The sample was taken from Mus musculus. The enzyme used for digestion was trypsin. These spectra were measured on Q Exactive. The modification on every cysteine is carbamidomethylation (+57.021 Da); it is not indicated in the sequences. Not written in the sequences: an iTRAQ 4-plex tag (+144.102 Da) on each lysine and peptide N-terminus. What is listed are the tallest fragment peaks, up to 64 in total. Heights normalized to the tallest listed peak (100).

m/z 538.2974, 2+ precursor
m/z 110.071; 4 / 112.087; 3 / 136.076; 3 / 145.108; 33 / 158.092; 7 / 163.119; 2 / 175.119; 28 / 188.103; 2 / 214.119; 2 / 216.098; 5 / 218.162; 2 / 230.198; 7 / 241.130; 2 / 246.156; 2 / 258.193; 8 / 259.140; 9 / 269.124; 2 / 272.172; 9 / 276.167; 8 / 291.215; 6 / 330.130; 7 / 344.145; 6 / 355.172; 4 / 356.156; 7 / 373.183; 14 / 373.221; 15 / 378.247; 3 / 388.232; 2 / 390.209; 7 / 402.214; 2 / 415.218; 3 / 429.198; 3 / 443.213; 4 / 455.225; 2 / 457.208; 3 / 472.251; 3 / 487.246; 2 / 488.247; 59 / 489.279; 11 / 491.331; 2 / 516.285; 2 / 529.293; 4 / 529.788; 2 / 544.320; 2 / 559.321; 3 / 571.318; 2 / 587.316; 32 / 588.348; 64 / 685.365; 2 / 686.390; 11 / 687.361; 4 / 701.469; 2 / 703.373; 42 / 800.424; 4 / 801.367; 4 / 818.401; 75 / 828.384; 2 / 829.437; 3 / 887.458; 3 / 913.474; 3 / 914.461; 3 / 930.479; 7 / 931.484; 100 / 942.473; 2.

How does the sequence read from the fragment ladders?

With a charge of 2+, the precursor at m/z 538.2974 amounts to 1074.580 Da as a neutral molecule.

Stepping through the y ions from the C-terminus, beginning from water plus a proton (19.018):
y1 175.119: +156.101 = R
y2 276.167: +101.048 = T
y3 390.209: +114.042 = N
y4 489.279: +99.070 = V
y5 588.348: +99.069 = V
y6 703.373: +115.025 = D
y7 818.401: +115.028 = D
The gap from the last y ion to the whole peptide (MH+) is 257.19, which corresponds to L/I with the terminal +144.10

We read the b series from the N-terminus, starting from a proton (1.007):
b1 258.193: +257.186 = L/I with the terminal +144.10
b2 373.221: +115.028 = D
b3 488.247: +115.026 = D
b4 587.316: +99.069 = V
b5 686.390: +99.074 = V
b6 800.424: +114.034 = N
Last b -> MH+ - H2O (whole peptide): 257.15 = a gap that could be R + T

The matched peptide reads IDDVVNTR and has a calculated mass of 1074.579 Da. Caveat: nothing in these steps tells L from I.

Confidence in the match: 0.99
Peak labels: 112.087 (imm. R-17); 145.108 (tag ion); 158.092 (y1-17); 175.119 (y1); 188.103 (internal-NT-28); 214.119 (internal-VN); 216.098 (internal-NT); 230.198 (a1); 258.193 (b1); 259.140 (y2-17); 276.167 (y2); 330.130 (internal-DDV); 373.183 (y3-17); 373.221 (b2); 390.209 (y3); 429.198 (internal-DDVV); 472.251 (y4-17); 488.247 (b3); 489.279 (y4); 529.293 (prec-18(2+)); 529.788 (prec-17(2+)); 559.321 (a4); 571.318 (y5-17); 587.316 (b4); 588.348 (y5); 685.365 (y6-18); 686.390 (b5); 703.373 (y6); 800.424 (b6); 801.367 (y7-17); 818.401 (y7)